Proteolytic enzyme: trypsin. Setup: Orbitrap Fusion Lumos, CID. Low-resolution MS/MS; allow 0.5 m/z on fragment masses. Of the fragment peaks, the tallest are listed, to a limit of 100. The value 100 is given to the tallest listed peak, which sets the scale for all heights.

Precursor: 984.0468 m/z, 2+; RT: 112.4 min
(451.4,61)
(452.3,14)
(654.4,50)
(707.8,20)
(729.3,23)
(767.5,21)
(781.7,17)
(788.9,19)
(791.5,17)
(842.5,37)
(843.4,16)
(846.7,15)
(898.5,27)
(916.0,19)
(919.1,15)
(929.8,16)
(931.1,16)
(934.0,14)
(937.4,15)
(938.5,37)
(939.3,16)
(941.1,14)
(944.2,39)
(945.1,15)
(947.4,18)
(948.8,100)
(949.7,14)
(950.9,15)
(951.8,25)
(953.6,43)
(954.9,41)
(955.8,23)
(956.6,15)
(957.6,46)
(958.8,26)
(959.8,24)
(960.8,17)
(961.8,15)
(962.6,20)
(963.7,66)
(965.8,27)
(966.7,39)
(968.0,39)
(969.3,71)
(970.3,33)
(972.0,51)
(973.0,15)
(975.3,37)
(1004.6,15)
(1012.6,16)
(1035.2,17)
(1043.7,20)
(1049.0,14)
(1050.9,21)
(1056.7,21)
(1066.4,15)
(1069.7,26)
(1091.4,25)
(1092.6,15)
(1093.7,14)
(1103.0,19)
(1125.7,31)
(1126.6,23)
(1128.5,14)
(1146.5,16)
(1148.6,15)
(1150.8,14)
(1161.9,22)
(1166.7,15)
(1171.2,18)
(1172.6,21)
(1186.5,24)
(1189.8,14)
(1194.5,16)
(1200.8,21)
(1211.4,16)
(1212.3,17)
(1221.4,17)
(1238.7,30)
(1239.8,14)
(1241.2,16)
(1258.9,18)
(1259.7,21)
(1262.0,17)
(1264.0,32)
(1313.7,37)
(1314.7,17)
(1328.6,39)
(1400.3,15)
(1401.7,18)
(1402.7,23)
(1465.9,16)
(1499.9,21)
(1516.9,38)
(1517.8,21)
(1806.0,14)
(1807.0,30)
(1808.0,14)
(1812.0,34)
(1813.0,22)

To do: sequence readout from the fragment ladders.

The neutral mass calculated from the precursor m/z 984.0468 and charge 2+ is 1966.079 Da.

y series | from C-terminus | start H2O + H+ (19.018):
y1 451.4: +432.4 = K(+304.21)
y3 729.3: +277.9 = tentatively D + Y, or F + M, or M + M(+15.99), order unknown
y4 842.5: +113.2 = L/I
y6 1069.7: +227.2 = tentatively A + R, or L/I + N, or Q + V, order unknown
y7 1200.8: +131.1 = M
y8 1313.7: +112.9 = L/I
y? 1499.9: +186.2 = tentatively W, or A + D, or E + G, or S + V, order unknown
From the last y ion up to MH+: 467.2 = Y with the terminal +304.21

b ions in order from the N-terminus, measured from a proton (1.007):
b? 654.4: +653.4 = tentatively W + Y, after taking off the terminal +304.21, order unknown
b? 767.5: +113.1 = L/I
b? 898.5: +131.0 = M
b? 1012.6: +114.1 = N
b? 1125.7: +113.1 = L/I
b? 1238.7: +113.0 = L/I
b? 1401.7: +163.0 = Y
b? 1516.9: +115.2 = D
Last b -> MH+ - H2O (whole peptide): 432.2 = K(+304.21)

What the steps support is [TMTpro]-Y{186.2}LMNLLYDK[TMTpro]; they leave the rest open. Any L could be I.

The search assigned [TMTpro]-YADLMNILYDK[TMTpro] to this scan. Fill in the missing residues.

186.2 Da is AD, whose residues add up to 186.064.
The whole peptide comes to 1966.073 Da, against 1966.079 measured.

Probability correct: 0.99
Fragment assignments:
ion	m/z
y1+	451.4
y1+ iso1	452.3
b3+	654.4
y3+	729.3
b4+	767.5
y4+	842.5
y4+ iso1	843.4
b5+	898.5
precursor-H2O++	975.3
b6+	1012.6
y6+	1069.7
b7+	1125.7
b7+ iso1	1126.6
y7+	1200.8
b8+	1238.7
b8+ iso1	1239.8
y8+	1313.7
y8+ iso1	1314.7
b9+	1401.7
y10+	1499.9
b10+	1516.9
b10+ iso1	1517.8